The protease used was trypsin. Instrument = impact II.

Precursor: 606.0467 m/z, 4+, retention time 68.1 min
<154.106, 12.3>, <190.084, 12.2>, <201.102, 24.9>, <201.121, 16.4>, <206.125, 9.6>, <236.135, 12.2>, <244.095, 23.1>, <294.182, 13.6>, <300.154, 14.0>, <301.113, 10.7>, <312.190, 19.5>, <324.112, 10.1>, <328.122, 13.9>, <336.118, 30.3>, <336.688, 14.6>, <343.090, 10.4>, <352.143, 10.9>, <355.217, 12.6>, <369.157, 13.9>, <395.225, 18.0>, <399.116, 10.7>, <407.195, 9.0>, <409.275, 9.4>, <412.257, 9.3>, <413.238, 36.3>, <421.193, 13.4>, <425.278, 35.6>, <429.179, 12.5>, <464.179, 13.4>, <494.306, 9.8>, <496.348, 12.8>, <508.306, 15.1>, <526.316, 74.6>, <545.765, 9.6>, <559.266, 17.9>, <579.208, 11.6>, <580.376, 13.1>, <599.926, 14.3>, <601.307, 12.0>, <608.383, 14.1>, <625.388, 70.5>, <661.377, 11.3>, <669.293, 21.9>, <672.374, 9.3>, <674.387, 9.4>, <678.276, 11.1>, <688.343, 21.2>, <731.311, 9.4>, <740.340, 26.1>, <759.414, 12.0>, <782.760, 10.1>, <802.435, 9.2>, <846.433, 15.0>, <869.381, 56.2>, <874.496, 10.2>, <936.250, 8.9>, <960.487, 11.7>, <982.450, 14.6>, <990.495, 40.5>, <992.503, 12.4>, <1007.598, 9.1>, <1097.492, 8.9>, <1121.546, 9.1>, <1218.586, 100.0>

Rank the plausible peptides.
- TPTLIVYGDQDPMGSSSFQHLK (0.99)

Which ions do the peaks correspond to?
300.154 b3, 301.113 int. GDQ, 312.190 int. PTL, 336.118 int. YGD, 336.688 y5^2+, 395.225 b4-H2O, 413.238 b4, 464.179 int. YGDQ, 508.306 b5-H2O, 526.316 b5, 625.388 b6, 672.374 y5, 759.414 y6, 846.433 y7, 960.487 b9, 990.495 y9, 1121.546 y10, 1218.586 y11

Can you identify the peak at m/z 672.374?
The peak at m/z 672.374 is the ion y5, which here means the last 5 residues (FQHLK), charge 1+.

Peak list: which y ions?
y5, y6, y7, y9, y10 and y11.